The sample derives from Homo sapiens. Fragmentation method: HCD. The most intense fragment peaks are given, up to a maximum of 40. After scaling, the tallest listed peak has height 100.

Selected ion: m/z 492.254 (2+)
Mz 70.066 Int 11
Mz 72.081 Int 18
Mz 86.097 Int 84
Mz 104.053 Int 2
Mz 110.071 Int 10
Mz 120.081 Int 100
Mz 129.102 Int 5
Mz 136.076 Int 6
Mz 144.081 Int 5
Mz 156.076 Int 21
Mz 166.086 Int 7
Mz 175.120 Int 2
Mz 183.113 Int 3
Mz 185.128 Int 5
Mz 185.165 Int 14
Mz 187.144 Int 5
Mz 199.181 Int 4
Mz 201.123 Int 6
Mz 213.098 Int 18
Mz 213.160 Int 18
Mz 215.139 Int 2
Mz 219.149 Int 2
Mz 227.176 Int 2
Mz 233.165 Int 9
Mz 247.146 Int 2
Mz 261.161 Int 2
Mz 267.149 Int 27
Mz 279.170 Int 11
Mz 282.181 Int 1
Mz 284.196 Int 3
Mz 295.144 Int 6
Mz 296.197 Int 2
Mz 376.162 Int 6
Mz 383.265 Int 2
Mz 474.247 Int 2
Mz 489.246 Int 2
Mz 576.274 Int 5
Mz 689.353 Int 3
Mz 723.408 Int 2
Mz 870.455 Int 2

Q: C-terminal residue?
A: H, histidine.

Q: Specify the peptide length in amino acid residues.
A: Number of residues: 8.

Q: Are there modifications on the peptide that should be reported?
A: None.

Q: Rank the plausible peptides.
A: FFLSLYGH
Probability correct: 99%

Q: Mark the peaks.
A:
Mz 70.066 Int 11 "unassigned"
Mz 72.081 Int 18 "unassigned"
Mz 86.097 Int 84 "imm(L/I)"
Mz 104.053 Int 2 "unassigned"
Mz 110.071 Int 10 "imm(H)"
Mz 120.081 Int 100 "imm(F)"
Mz 129.102 Int 5 "unassigned"
Mz 136.076 Int 6 "imm(Y)"
Mz 144.081 Int 5 "unassigned"
Mz 156.076 Int 21 "y1"
Mz 166.086 Int 7 "unassigned"
Mz 175.120 Int 2 "unassigned"
Mz 183.113 Int 3 "int LS-H2O"
Mz 185.128 Int 5 "unassigned"
Mz 185.165 Int 14 "unassigned"
Mz 187.144 Int 5 "unassigned"
Mz 199.181 Int 4 "unassigned"
Mz 201.123 Int 6 "int LS"
Mz 213.098 Int 18 "y2"
Mz 213.160 Int 18 "unassigned"
Mz 215.139 Int 2 "unassigned"
Mz 219.149 Int 2 "unassigned"
Mz 227.176 Int 2 "unassigned"
Mz 233.165 Int 9 "int FL-CO"
Mz 247.146 Int 2 "unassigned"
Mz 261.161 Int 2 "int FL"
Mz 267.149 Int 27 "a2"
Mz 279.170 Int 11 "unassigned"
Mz 282.181 Int 1 "unassigned"
Mz 284.196 Int 3 "unassigned"
Mz 295.144 Int 6 "b2"
Mz 296.197 Int 2 "unassigned"
Mz 376.162 Int 6 "y3"
Mz 383.265 Int 2 "unassigned"
Mz 474.247 Int 2 "unassigned"
Mz 489.246 Int 2 "y4"
Mz 576.274 Int 5 "y5"
Mz 689.353 Int 3 "y6"
Mz 723.408 Int 2 "unassigned"
Mz 870.455 Int 2 "unassigned"

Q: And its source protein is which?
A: WD repeat-containing protein 3 (WDR3, Q9UNX4), residues 583 to 590.

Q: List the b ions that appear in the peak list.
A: b2.

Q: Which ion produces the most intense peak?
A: What appears at m/z 120.081 is imm(F), namely the immonium ion of phenylalanine.

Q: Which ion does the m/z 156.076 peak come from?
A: The ion observed at m/z 156.076 is y1. It represents the last residue (H), charge 1+.